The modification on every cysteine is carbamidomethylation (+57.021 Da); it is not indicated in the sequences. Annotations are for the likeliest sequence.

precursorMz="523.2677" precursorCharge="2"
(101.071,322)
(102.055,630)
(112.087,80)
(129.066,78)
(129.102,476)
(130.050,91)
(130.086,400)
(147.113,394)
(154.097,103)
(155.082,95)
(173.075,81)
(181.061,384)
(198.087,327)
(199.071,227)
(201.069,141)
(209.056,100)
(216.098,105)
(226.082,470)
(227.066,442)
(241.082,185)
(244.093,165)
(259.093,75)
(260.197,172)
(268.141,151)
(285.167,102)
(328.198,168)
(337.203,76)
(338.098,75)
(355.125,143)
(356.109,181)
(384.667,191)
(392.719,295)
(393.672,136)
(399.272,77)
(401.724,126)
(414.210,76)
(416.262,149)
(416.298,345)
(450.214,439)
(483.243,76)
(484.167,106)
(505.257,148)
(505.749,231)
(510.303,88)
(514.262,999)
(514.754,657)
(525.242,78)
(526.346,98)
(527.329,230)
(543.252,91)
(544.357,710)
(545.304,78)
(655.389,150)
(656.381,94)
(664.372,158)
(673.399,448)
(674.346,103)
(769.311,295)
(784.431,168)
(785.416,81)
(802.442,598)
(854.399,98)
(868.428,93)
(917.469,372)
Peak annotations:
ion	m/z
y1 +K	147.11
y2 +L	260.20
y3 +R	416.30
y4 +Q	544.36
y5 +E	673.40
y5++	337.20
y6 +E	802.44
y6++	401.72
y7 +D	917.47
b2 +QD	244.09
b6++	393.67
b7++ +L	450.21
y1-H2O	129.10
y1-NH3	130.09
y3-NH3	399.27
y4-H2O	526.35
y4-NH3	527.33
y5-H2O	655.39
y5-H2O++	328.20
y6-H2O	784.43
y6-NH3	785.42
y6-H2O++	392.72
b2-H2O	226.08
b2-NH3	227.07
b3-H2O	355.13
b3-NH3	356.11
b4-H2O	484.17
b6-NH3	769.31
b6-H2O++	384.67
a1	101.07
a2	216.10
parent-H2O++	514.26
parent-NH3++	514.75
EE-H2O internal	241.08
EE internal	259.09
QR internal	285.17
EQR internal	414.21
EEQR internal	543.25
imm E	102.06
imm R-NH3	112.09
Rank 1: QDEEQRLK
Est. probability: 99%
Mods: none | Explained intensity: 78% | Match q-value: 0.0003 | From protein: Calreticulin (Calr, P14211) | Protein's organism: Mus musculus | Observed mass: 1044.521 Da

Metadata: Organism(s): Mus musculus. Sample conditions: treatment: germ-free. The proteins underwent trypsin digestion. Fragmentation was carried out by HCD.